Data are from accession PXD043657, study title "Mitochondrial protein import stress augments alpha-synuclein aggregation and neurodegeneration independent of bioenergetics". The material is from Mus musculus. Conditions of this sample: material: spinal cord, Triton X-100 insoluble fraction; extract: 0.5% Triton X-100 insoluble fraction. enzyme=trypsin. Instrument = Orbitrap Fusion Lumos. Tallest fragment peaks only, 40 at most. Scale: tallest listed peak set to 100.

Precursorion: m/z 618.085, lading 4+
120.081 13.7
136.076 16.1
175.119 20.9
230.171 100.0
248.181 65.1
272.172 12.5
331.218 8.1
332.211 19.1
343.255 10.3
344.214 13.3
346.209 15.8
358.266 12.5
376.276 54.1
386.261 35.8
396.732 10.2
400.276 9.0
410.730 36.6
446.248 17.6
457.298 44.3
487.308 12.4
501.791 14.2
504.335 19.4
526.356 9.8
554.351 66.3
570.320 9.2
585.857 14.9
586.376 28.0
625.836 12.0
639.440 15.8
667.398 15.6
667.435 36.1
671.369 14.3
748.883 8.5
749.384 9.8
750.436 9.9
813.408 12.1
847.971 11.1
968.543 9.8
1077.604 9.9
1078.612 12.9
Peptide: [TMT6plex]-GVPALIENDQHM[Oxidation]NC[Carbamidomethyl]IRK[TMT6plex]
Match confidence: strong, 90%
Elemental formula: C99[13C]8H179N29[15N]2O31S2
Calculated monoisotopic mass: 2468.3034 Da
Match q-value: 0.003
Peak assignments: 376.276 -> y1, 386.261 -> b2, 554.351 -> b4, 667.435 -> b5, 358.266 -> a2, 526.356 -> a4, 639.440 -> a5, 230.171 -> cleaved tag